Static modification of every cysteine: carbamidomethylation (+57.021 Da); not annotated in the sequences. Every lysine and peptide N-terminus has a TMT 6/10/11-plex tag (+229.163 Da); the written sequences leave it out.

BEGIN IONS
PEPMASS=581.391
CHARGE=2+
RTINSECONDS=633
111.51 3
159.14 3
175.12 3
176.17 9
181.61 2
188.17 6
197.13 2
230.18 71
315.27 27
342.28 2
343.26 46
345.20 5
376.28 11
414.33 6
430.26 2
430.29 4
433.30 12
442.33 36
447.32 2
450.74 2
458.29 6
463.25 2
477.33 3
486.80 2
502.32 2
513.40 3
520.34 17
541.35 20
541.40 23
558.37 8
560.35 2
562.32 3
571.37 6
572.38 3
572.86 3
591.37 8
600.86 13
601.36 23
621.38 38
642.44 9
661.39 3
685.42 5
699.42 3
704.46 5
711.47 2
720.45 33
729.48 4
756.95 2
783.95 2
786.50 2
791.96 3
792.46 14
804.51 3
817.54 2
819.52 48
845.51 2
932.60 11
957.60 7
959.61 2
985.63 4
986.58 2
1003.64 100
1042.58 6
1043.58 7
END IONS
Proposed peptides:
- IVVTSGK (confident, 99%)
Modified residues: only the fixed ones | Matched intensity: 45% | Backbone bonds with an ion: 6 of 6 | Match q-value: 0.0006 | Protein's organism: Escherichia coli | Termini: one end was not made by the enzyme
Peak assignments: a1+ at 315.27; b1+ at 343.26; y1+ at 376.28; a2+ at 414.33; y2+ at 433.30; b2+ at 442.33; y3-H2O+ at 502.32; a3+ at 513.40; y3+ at 520.34; b3+ at 541.40; precursor-H2O++ at 572.38; y4+ at 621.38; b4+ at 642.44; b5-H2O+ at 711.47; y5+ at 720.45; b5+ at 729.48; b6+ at 786.50; y6+ at 819.52

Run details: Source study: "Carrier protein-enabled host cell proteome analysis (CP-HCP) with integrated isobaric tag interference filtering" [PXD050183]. The sample originates from Escherichia coli. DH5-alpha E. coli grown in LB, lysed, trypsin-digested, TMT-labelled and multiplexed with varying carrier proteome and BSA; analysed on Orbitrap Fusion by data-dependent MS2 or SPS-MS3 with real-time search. Conditions of this sample: strain: DH5-alpha; material: cell lysate digest; medium: LB broth. Digestion protease: trypsin. MS instrument: Orbitrap Fusion | fragmentation: HCD.